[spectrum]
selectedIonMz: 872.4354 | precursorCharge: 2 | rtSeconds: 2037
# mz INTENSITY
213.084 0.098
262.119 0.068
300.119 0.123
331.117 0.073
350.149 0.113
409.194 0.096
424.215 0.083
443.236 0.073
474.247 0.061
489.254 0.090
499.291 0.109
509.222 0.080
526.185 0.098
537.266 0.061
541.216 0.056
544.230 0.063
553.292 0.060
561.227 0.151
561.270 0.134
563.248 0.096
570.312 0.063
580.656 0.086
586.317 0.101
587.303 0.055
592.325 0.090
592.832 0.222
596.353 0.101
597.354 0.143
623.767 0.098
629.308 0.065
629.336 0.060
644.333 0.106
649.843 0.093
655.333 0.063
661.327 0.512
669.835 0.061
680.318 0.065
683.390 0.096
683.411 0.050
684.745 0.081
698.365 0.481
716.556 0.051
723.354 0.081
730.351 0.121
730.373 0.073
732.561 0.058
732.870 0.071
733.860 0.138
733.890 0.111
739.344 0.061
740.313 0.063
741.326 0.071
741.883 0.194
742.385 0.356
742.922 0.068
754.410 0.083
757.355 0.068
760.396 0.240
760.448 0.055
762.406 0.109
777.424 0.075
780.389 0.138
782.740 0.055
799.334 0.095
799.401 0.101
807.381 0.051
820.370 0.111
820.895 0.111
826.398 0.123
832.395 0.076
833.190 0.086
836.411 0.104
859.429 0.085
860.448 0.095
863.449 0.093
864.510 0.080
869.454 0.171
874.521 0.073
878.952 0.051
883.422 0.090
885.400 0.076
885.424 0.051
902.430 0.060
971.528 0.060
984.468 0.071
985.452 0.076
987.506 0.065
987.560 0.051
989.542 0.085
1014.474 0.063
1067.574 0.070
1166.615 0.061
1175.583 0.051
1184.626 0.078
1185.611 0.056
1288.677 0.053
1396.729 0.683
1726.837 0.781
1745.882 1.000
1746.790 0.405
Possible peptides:
- FNSPDPVQVVTAEQGR 0.99
Theoretical neutral mass: 1742.8588 Da | Protein match: TonB-dependent outer membrane receptor (CCNA_01155, A0A0H3C8S1)
Explained peaks:
  262.119 b2
  300.119 internal SPD
  537.266 internal PDPVQ
  561.227 b5
  592.325 y11 2+
  649.843 y12 2+
  661.327 y6
  698.365 y13 2+
  732.870 y14-H2O 2+
  739.344 b7-H2O
  740.313 b7-NH3
  741.883 y14 2+
  742.385 y7-H2O
  757.355 b7
  760.396 y7
  885.400 b8
  984.468 b9
  987.506 y9
  1166.615 y11-NH3

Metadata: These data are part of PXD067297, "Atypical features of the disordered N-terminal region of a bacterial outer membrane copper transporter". The sample is from Caulobacter vibrioides NA1000. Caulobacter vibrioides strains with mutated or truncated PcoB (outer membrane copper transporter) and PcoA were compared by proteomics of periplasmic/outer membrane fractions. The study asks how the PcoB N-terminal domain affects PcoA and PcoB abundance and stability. Sample conditions: strain: NA1000; medium: PYE. The protease here was trypsin. For these measurements the instrument was timsTOF Pro.